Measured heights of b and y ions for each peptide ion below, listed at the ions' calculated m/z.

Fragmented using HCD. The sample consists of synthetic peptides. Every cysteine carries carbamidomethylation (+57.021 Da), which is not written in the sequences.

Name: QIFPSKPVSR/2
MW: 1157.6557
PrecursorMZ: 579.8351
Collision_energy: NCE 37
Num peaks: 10
175.119 71 y1
242.150 7 b2
262.151 2 y2
385.730 9 y7^2
458.272 17 y4
459.264 6 y8^2
673.399 100 y6
770.452 39 y7
917.520 21 y8
1030.604 2 y9

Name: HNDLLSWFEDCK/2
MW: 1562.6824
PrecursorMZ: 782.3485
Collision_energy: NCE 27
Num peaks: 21
147.113 14 y1
252.109 77 b2
307.143 100 y2
367.136 36 b3
422.170 29 y3
480.220 34 b4
551.213 29 y4
593.304 45 b5
680.336 20 b6
698.281 28 y5
866.416 27 b7
884.361 29 y6
971.393 70 y7
1013.484 12 b8
1084.477 37 y8
1142.526 14 b9
1197.561 30 y9
1257.553 48 b10
1312.588 71 y10
1417.584 11 b11
1426.631 73 y11

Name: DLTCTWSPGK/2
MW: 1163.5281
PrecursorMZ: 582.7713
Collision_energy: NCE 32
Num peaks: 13
147.113 11 y1
204.134 14 y2
229.118 40 b2
301.187 100 y3
330.166 11 b3
388.219 46 y4
418.192 6 y7^2
468.716 6 y8^2
490.197 1 b4
574.298 19 y5
675.346 40 y6
835.377 36 y7
936.424 46 y8

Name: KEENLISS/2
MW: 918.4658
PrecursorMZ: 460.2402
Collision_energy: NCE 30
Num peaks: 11
106.050 100 y1
193.082 91 y2
258.145 4 b2
306.166 2 y3
307.661 3 b5^2
387.187 3 b3
407.719 12 b7^2
501.230 19 b4
614.314 99 b5
727.398 51 b6
814.430 13 b7

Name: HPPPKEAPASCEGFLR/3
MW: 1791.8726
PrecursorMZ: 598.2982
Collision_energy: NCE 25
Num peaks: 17
175.119 5 y1
235.119 29 b2
379.203 13 b7^2
463.248 7 b9^2
492.293 7 y4
518.748 40 y9^2
554.266 6 y10^2
621.336 5 y5
651.301 5 b12^2
731.361 6 y13^2
757.399 16 b7
779.888 70 y14^2
781.366 11 y6
828.414 100 y15^2
868.398 22 y7
939.435 12 y8
1036.488 17 y9

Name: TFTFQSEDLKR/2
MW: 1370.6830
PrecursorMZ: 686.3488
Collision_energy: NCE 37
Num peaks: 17
175.119 65 y1
249.123 100 b2
303.214 11 y2
350.171 24 b3
374.203 1 y6^2
416.298 61 y3
438.233 3 y7^2
511.767 6 y8^2
531.325 24 y4
562.291 4 y9^2
635.825 1 y10^2
660.367 19 y5
747.400 94 y6
875.458 58 y7
1022.527 53 y8
1123.574 61 y9
1270.643 1 y10

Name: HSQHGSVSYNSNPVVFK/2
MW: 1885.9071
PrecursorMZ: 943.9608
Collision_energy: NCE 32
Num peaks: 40
147.113 23 y1
225.098 28 b2
294.181 69 y2
353.157 19 b3
393.250 41 y3
410.688 3 b8^2
490.216 21 b4
492.220 5 b9^2
492.318 4 y4
547.237 8 b5
549.242 22 b10^2
589.371 52 y5
592.758 24 b11^2
634.269 10 b6
649.779 100 b12^2
698.305 57 b13^2
703.414 6 y6
733.338 25 b7
747.840 26 b14^2
767.886 8 y14^2
790.446 6 y7
797.374 9 b15^2
820.370 8 b8
831.915 1 y15^2
870.908 2 b16^2
875.431 6 y16^2
904.489 6 y8
983.433 11 b9
1067.552 5 y9
1097.476 13 b10
1154.584 15 y10
1184.508 6 b11
1253.652 6 y11
1298.551 51 b12
1340.684 6 y12
1395.604 3 b13
1397.706 18 y13
1494.672 10 b14
1534.765 13 y14
1593.740 7 b15

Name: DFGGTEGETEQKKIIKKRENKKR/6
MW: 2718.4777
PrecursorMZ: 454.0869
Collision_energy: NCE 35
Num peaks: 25
175.119 98 y1
263.103 38 b2
273.180 4 y4^2
303.214 6 y2
320.124 22 b3
362.900 6 y8^3
377.146 24 b4
400.595 17 y9^3
415.751 4 y6^2
438.289 16 y10^3
478.193 13 b5
479.799 36 y7^2
480.988 17 y11^3
523.686 20 y12^3
543.846 94 y8^2
566.372 25 y13^3
600.388 87 y9^2
609.386 30 y14^3
643.069 100 y15^3
656.930 56 y10^2
686.083 10 y16^3
705.090 16 y17^3
720.978 35 y11^2
785.025 11 y12^2
849.055 7 y13^2

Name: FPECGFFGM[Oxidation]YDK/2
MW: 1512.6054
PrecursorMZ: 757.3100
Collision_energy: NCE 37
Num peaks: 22
147.113 72 y1
245.128 83 b2
262.140 100 y2
374.171 37 b3
425.203 92 y3
534.202 10 b4
570.728 2 y9^2
572.238 19 y4
591.223 35 b5
629.260 68 y5
683.776 16 y11^2
738.292 23 b6
776.328 52 y6
885.360 4 b7
923.397 16 y7
942.381 13 b8
980.418 38 y8
1089.417 2 b9
1140.449 32 y9
1252.480 3 b10
1269.491 19 y10
1366.544 2 y11

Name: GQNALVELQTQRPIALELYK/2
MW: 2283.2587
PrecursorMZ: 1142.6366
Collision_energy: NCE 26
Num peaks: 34
147.113 28 y1
186.087 28 b2
300.130 28 b3
310.176 100 y2
371.167 76 b4
423.260 92 y3
484.251 46 b5
552.303 61 y4
583.320 39 b6
665.387 28 y5
712.362 31 b7
736.424 49 y6
825.446 33 b8
851.480 23 y14^2
901.015 26 y15^2
931.510 38 b17^2
946.561 70 y8
953.505 24 b9
957.557 27 y16^2
988.052 36 b18^2
993.075 12 y17^2
1050.097 41 y18^2
1069.584 36 b19^2
1102.662 35 y9
1230.720 23 y10
1331.768 64 y11
1338.712 70 b12
1459.827 51 y12
1548.849 34 b14
1572.911 31 y13
1701.953 70 y14
1732.970 38 b16
1801.022 40 y15
1862.013 40 b17

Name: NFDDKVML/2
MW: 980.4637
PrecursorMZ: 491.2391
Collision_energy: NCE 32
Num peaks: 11
132.102 100 y1
262.119 18 b2
263.142 29 y2
362.211 4 y3
377.146 6 b3
490.306 8 y4
492.173 9 b4
620.267 9 b5
719.336 32 b6
720.360 43 y6
867.428 4 y7

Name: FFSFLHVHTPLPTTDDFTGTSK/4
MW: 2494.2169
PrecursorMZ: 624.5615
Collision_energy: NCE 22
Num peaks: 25
147.113 5 y1
234.145 6 y2
247.134 6 y5^2
295.144 28 b2
320.669 8 y6^2
382.176 6 b3
392.214 19 y4
405.210 6 b10^3
435.696 11 y8^2
442.905 7 b11^3
486.219 22 y9^2
493.262 52 y5
508.938 15 b13^3
585.270 41 y11^2
607.311 22 b10^2
619.305 44 b16^3
640.330 38 y6
663.853 100 b11^2
734.367 23 y20^3
762.904 30 b13^2
870.384 37 y8
870.941 12 b15^2
928.454 41 b16^2
971.432 19 y9
1072.479 10 y10

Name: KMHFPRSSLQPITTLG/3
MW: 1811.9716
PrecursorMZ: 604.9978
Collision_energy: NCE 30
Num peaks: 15
189.123 18 y2
260.143 1 b2
290.171 3 y3
391.219 2 y4
397.202 3 b3
542.790 6 b9^2
544.270 3 b4
601.356 1 y6
606.819 100 b10^2
655.345 18 b11^2
711.887 30 b12^2
762.411 13 b13^2
812.935 17 b14^2
1084.572 3 b9
1212.631 8 b10

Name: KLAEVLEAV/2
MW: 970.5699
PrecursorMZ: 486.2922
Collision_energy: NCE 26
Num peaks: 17
118.086 60 y1
189.123 64 y2
242.186 2 b2
271.171 1 b5^2
313.223 3 b3
318.166 5 y3
327.713 7 b6^2
392.234 13 b7^2
427.753 5 b8^2
431.250 4 y4
442.266 7 b4
530.318 1 y5
541.334 33 b5
654.419 41 b6
659.361 1 y6
783.461 100 b7
854.498 68 b8